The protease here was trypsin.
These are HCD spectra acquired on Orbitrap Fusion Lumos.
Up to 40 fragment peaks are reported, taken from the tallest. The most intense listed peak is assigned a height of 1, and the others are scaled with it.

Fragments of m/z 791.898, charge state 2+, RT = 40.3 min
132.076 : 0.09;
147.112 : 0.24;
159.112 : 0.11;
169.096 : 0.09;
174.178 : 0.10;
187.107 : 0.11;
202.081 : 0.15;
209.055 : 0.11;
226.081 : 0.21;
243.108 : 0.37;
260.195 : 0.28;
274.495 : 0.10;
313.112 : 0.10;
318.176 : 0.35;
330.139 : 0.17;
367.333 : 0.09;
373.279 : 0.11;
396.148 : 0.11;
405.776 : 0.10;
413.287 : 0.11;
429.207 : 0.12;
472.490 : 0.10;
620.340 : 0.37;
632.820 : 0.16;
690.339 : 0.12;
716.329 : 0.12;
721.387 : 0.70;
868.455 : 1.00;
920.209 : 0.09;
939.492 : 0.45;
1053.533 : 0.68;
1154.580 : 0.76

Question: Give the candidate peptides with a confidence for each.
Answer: VSNQTNAFTSC(cam)LLK
Reliability: 0.99

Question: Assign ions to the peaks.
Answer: 147.112 y1, 260.195 y2, 373.279 y3, 620.340 y5, 721.387 y6, 868.455 y7, 939.492 y8, 1053.533 y9, 1154.580 y10, 187.107 b2, 429.207 b4, 632.820 y11-18^2, 169.096 b2-18, 159.112 a2, 202.081 internal SN, 243.108 internal NQ, 330.139 internal SNQ

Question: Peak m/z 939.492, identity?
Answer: The peak at m/z 939.492 comes from y8, that is, the last 8 residues (AFTSCLLK), charge 1+.